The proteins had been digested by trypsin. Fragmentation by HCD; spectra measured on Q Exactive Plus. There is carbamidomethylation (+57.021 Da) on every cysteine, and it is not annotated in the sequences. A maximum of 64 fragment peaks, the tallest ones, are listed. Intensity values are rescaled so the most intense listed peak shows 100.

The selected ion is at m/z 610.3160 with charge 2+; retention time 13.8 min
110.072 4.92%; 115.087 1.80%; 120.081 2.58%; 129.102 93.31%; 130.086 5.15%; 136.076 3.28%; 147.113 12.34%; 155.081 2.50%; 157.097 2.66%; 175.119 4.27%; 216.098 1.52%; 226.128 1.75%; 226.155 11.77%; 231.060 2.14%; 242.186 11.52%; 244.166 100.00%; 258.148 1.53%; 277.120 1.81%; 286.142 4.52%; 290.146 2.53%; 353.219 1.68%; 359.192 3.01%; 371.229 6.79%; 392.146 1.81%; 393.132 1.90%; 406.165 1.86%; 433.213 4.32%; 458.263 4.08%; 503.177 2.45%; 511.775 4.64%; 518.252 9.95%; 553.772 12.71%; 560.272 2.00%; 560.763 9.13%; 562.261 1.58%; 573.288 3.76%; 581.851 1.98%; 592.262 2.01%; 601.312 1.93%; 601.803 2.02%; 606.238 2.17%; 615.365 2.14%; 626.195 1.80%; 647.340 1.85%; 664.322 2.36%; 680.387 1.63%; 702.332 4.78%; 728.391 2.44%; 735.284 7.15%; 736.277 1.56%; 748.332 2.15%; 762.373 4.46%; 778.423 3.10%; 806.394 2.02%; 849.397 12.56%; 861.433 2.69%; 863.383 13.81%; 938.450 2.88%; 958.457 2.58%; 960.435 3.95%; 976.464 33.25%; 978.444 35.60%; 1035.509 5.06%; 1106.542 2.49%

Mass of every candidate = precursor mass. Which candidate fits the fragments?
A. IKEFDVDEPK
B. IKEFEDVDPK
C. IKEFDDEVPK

Chosen: B (IKEFEDVDPK). Matched fragment ions of the b and y series: 10 for A, 16 for B and 10 for C.

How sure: 0.99
Annotated peaks: 120.081 -> imm(F), 129.102 -> y1-H2O, 130.086 -> y1-NH3, 147.113 -> y1, 226.155 -> y2-H2O, 242.186 -> b2, 244.166 -> y2, 277.120 -> EF internal, 353.219 -> b3-H2O, 359.192 -> y3, 371.229 -> b3, 392.146 -> FED internal, 458.263 -> y4, 553.772 -> y9 2+, 573.288 -> y5, 601.312 -> p-H2O 2+, 601.803 -> p-NH3 2+, 647.340 -> b5, 702.332 -> y6, 762.373 -> b6, 849.397 -> y7, 861.433 -> b7, 958.457 -> b8-H2O, 960.435 -> y8-H2O, 976.464 -> b8, 978.444 -> y8, 1106.542 -> y9